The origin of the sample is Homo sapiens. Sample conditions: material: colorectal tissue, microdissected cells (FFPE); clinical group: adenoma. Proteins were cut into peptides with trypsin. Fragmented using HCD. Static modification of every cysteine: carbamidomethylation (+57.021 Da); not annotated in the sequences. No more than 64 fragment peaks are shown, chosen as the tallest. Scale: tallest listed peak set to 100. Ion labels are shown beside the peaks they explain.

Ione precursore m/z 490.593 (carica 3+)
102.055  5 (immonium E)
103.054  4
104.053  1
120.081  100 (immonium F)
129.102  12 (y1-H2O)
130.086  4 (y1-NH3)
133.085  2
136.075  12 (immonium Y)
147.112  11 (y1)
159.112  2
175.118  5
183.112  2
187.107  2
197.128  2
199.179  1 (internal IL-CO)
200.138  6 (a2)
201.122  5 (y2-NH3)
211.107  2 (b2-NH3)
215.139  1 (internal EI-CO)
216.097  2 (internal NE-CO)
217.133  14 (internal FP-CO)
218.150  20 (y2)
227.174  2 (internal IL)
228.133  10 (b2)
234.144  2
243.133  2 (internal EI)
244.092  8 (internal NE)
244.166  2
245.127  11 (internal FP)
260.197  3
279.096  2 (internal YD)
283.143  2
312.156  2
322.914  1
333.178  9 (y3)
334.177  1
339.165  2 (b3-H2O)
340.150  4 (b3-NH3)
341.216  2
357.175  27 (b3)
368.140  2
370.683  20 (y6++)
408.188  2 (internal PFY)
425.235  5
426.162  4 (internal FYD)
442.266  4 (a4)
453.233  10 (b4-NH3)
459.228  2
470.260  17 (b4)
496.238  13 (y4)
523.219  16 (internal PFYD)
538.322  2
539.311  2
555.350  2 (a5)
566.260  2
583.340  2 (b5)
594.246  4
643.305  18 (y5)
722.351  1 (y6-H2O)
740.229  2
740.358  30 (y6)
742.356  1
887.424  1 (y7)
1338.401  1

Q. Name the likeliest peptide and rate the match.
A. LNEILFPFYDAK, probability 99%

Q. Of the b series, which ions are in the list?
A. b2, b3, b4 and b5.

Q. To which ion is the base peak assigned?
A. The peak at m/z 120.081 is assigned to immonium F, which represents the immonium ion of phenylalanine.